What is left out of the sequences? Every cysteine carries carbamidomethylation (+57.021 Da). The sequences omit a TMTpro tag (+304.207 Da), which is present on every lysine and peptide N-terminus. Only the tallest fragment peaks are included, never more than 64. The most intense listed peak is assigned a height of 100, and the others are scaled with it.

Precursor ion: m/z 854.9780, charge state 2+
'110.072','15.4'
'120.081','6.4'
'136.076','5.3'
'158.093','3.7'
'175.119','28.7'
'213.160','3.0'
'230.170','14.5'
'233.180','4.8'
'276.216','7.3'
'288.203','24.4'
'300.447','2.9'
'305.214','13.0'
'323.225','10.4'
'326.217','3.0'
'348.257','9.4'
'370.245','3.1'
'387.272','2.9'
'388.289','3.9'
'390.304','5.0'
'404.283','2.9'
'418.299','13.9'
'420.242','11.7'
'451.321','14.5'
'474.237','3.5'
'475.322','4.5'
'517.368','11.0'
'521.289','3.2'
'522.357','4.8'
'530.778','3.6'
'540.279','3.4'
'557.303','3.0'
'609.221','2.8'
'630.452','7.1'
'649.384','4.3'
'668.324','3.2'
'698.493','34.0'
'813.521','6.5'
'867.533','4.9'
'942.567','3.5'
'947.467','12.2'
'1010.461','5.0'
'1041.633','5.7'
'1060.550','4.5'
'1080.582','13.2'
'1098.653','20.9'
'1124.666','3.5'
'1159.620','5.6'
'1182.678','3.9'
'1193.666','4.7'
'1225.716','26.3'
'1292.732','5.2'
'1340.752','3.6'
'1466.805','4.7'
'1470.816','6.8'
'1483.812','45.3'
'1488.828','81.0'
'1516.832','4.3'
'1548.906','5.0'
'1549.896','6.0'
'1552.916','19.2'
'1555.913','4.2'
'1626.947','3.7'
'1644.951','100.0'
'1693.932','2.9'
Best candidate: DTM[+15.9949]VEDLVVLVR (high, 98%)
PTMs: oxidation on M3 | Molecular formula: C68[13C]7H130N16[15N]2O24S | Calculated mass: 1707.9402 Da | Mass error: +0.8 ppm | Source protein: Complement component C8 beta chain (C8B, P07358) | Species: Homo sapiens | Order not fixed by the main ion series: L7-V9, L10-V11
Fragment matches:
158.093 y1-NH3
175.119 y1
305.214 intact tag
370.245 y3-NH3
387.272 y3
420.242 b1
521.289 b2
668.324 b3
698.493 y6
813.521 y7
942.567 y8
947.467 b6-CH4SO
1041.633 y9
1060.550 b7-CH4SO
1124.666 y10-CH4SO
1159.620 b8-CH4SO
1225.716 y11-CH4SO
1516.832 b11-H2O

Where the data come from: The sample comes from Homo sapiens. Peptides were generated by digestion with trypsin. The instrument was Q Exactive HF-X. Charge deconvolution was applied to those fragments whose charge was readable.